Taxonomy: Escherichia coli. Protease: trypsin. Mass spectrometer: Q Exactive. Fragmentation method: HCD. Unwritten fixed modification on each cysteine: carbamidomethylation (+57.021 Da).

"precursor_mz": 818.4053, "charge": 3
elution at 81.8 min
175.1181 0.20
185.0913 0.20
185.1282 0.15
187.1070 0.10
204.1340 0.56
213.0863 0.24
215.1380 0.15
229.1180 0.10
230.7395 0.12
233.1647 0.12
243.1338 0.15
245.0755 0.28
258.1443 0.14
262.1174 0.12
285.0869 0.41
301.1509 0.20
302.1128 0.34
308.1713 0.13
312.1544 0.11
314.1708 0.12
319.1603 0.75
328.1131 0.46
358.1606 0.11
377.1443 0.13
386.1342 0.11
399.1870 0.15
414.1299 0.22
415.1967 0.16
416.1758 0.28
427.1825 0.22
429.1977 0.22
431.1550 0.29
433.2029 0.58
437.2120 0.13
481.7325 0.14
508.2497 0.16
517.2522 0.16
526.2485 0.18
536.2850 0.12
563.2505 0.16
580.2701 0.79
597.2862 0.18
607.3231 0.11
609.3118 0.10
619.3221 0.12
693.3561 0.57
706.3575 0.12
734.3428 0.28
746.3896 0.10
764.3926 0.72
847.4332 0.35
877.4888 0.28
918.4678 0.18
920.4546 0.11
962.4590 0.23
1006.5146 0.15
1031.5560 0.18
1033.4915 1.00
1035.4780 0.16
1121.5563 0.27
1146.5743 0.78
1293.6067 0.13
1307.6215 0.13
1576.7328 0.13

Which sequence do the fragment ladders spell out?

The precursor appears at m/z 818.4053 with charge 3+; its neutral mass is 2452.194 Da.

The y ions, taken from the C-terminus, build up from water plus a proton (19.018):
y2 204.1340: +185.1162 = maybe G + K; order not shown
y3 319.1603: +115.0263 = a mass that would fit D
y4 433.2029: +114.0426 = N
y5 580.2701: +147.0672 = F
y6 693.3561: +113.0860 = L/I
y7 764.3926: +71.0365 = A
y8 877.4888: +113.0962 = L/I
y9 1006.5146: +129.0258 = E
y10 1121.5563: +115.0417 = D
y11 1307.6215: +186.0652 = W
Last y ion to MH+: 1145.58 = a stretch of undetermined residues

b-ion series, N-terminus onward, starting at 1.007 (a proton):
b2 213.0863: +212.0790 = maybe D + P; order not shown
b3 328.1131: +115.0268 = D
b4 427.1825: +99.0694 = V
b5 526.2485: +99.0660 = V
b6 597.2862: +71.0377 = A
b7 734.3428: +137.0566 = H
b8 847.4332: +113.0904 = L/I
b9 962.4590: +115.0258 = D
b10 1033.4915: +71.0325 = A
b11 1146.5743: +113.0828 = L/I
b 1576.7328: +430.1585 = a stretch of undetermined residues

The steps fix [212.0790]DVVAHLDALWDELALFN[115.0263][185.1162], where a mass stands for residues that they leave open. L is written for L/I.

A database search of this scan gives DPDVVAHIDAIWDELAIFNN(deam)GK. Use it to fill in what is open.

212.0790: DP, 212.080 by calculation
115.0263: N(deam), 115.027 by calculation
185.1162: GK, 185.116 by calculation
Its calculated mass is 2452.191 Da, and the precursor gives 2452.194.

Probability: 98%
Matched peaks: 185.0913 [a2+], 185.1282 [AI internal], 187.1070 [y2-NH3+], 204.1340 [y2+], 213.0863 [b2+], 215.1380 [EL-CO internal], 229.1180 [ID internal], 243.1338 [EL internal], 245.0755 [DE internal], 262.1174 [FN internal], 301.1509 [y3-H2O+], 302.1128 [WD internal], 308.1713 [VAH internal], 312.1544 [PDV internal], 314.1708 [DVV internal], 319.1603 [y3+], 328.1131 [b3+], 358.1606 [DEL internal], 377.1443 [FNN(deam) internal], 399.1870 [a4+], 415.1967 [IWD internal], 416.1758 [y4-NH3+], 427.1825 [b4+], 429.1977 [DELA internal], 431.1550 [WDE internal], 433.2029 [y4+], 437.2120 [AHID internal], 481.7325 [b9++], 517.2522 [b10++], 526.2485 [b5+], 563.2505 [y5-NH3+], 580.2701 [y5+], 597.2862 [b6+], 619.3221 [PDVVAH internal], 693.3561 [y6+], 734.3428 [b7+], 764.3926 [y7+], 847.4332 [b8+], 877.4888 [y8+], 920.4546 [y16-NH3++], 962.4590 [b9+], 1006.5146 [y9+], 1033.4915 [b10+], 1121.5563 [y10+], 1146.5743 [b11+], 1307.6215 [y11+], 1576.7328 [b14+]